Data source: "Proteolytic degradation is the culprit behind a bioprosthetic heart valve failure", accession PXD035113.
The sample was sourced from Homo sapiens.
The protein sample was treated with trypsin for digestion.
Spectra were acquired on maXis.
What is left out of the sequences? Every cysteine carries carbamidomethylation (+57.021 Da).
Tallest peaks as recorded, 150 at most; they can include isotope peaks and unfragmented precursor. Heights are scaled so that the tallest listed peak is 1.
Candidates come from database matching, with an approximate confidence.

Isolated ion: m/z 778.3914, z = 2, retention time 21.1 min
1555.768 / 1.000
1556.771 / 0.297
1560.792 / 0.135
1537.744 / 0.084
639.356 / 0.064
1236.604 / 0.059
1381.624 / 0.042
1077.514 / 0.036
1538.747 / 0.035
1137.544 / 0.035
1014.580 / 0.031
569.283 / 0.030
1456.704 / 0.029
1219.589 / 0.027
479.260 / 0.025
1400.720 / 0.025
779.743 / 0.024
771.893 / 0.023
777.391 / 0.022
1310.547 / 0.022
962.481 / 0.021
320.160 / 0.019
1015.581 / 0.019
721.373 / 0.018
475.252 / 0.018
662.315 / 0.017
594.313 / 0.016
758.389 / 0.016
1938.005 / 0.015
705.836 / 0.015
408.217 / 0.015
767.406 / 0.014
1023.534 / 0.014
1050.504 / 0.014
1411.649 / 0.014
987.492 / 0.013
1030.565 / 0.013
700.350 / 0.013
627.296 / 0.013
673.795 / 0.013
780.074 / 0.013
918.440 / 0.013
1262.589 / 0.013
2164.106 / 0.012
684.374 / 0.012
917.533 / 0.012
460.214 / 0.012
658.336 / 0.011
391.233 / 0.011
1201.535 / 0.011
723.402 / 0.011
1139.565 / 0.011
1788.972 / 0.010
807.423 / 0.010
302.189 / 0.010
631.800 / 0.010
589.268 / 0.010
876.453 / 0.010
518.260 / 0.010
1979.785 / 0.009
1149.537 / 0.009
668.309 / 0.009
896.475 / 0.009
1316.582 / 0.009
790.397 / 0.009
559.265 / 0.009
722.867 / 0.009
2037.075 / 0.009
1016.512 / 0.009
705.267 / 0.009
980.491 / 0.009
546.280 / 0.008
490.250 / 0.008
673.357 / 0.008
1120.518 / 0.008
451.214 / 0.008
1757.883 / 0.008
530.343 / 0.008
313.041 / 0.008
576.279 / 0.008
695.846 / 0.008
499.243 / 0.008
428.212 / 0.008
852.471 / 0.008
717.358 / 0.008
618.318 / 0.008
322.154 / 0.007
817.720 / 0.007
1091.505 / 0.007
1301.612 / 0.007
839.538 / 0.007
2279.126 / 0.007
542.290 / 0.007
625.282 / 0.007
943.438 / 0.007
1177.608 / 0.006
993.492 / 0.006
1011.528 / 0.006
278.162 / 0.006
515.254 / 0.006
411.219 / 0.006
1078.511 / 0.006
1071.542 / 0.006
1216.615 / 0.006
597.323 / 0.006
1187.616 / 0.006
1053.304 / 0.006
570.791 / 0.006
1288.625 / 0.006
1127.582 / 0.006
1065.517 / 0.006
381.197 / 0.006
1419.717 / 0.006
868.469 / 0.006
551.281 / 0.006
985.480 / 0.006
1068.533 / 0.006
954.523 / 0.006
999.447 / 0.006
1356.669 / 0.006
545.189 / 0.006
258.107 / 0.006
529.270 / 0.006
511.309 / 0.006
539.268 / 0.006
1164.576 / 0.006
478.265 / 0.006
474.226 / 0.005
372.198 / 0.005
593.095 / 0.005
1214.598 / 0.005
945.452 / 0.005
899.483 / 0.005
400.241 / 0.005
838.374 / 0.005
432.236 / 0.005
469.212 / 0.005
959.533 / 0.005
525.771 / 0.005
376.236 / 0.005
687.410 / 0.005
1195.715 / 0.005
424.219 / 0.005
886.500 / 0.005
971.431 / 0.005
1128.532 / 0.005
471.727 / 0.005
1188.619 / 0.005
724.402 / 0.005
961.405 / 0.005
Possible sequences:
- VGYVSGWGRN[Deamidated]ANFK | 0.99
PTMs: deamidation on N10 | Molecular formula: C71H102N20O20 | Bond coverage: 11 of 13 | Protein: Haptoglobin (HP, P00738) | Protein positions: 278-291
Matched peaks: b3 at 320.160, y3 at 408.217, y4 at 479.260, b10 2+ at 539.268, y10 2+ at 569.283, b12 2+ at 631.800, y12 2+ at 700.350, y7-NH3 at 790.397, y7 at 807.423, b9-NH3 at 945.452, b9 at 962.481, y8 at 993.492, y9 at 1050.504, b10 at 1077.514, b10 iso1 at 1078.511, y10-NH3 at 1120.518, y10 at 1137.544, y11-NH3 at 1219.589, y11 at 1236.604, b12 at 1262.589, y13 at 1456.704, parent at 1555.768, parent iso1 at 1556.771